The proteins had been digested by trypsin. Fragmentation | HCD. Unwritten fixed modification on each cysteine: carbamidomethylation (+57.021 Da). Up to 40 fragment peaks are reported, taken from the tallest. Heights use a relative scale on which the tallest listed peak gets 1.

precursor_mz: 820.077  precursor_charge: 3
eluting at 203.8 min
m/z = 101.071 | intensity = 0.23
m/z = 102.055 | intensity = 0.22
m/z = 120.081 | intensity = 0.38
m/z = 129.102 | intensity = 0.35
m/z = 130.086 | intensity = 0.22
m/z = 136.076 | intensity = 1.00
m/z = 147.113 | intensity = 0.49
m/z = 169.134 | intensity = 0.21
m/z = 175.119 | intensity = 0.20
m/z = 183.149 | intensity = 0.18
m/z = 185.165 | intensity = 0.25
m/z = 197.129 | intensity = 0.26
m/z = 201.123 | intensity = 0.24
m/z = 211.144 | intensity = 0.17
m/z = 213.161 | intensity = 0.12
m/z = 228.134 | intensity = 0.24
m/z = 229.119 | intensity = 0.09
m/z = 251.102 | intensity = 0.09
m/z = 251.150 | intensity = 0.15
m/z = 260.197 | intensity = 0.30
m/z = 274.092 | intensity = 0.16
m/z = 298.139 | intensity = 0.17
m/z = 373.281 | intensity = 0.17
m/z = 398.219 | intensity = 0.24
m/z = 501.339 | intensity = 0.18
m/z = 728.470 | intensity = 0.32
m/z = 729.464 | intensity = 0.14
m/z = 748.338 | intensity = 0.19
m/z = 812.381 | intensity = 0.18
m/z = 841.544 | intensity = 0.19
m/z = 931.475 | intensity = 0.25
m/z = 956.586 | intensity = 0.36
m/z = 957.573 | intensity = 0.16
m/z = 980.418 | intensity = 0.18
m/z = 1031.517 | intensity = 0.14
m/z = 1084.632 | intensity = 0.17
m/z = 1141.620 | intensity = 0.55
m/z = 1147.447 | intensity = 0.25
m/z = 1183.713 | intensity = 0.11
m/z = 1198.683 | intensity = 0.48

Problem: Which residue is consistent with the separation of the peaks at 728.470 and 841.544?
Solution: With a residue mass of 113.084, leucine or isoleucine (L/I) matches the gap of 113.074.

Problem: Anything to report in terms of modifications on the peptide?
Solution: Negative.

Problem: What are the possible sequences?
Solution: {"YSSSGYSSAEQINQDLNIQLLK": "99%"}

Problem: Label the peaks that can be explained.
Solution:
136.076,Y immonium
147.113,y1
1198.683,y10
956.586,y8
129.102,y1-18
728.470,y6
260.197,y2
1147.447,b11
201.123,internal DL-28
228.134,internal IN
101.071,Q immonium
130.086,y1-17
102.055,E immonium
841.544,y7
501.339,y4
373.281,y3
1084.632,y9
251.102,b2
229.119,internal DL